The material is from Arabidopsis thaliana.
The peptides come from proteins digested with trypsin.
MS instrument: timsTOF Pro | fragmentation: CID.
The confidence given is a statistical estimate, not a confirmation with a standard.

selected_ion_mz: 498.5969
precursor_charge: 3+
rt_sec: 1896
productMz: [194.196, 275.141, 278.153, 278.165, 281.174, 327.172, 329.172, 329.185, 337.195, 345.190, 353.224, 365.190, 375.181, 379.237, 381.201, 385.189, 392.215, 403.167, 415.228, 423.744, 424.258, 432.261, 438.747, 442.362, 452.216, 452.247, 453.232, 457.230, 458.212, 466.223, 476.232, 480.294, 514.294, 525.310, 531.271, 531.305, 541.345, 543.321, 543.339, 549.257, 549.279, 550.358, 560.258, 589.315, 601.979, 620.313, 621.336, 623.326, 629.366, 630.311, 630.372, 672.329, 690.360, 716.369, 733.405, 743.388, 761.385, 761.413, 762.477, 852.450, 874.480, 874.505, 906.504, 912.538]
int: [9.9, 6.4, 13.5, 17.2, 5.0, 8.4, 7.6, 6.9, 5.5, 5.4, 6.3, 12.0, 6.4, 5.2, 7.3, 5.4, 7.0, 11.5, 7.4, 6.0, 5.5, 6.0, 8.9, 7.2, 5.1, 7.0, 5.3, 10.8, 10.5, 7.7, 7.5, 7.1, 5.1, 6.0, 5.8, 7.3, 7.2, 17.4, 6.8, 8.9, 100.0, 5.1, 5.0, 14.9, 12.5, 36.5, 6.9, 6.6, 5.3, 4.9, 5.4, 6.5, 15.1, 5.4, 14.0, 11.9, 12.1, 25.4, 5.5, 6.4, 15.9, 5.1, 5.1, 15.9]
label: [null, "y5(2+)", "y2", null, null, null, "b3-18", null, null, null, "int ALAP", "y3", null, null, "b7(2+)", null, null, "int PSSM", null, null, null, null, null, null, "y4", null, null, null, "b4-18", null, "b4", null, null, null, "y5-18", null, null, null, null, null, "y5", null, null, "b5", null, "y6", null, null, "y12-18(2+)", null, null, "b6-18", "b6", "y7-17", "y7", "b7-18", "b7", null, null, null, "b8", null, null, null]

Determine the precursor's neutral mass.
It is 1492.769 Da, since (m/z − 1.00728) × 3 gives that value.

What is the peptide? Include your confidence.
MSKEITALAPSSMK
Confidence: 0.99
Other possibilities: none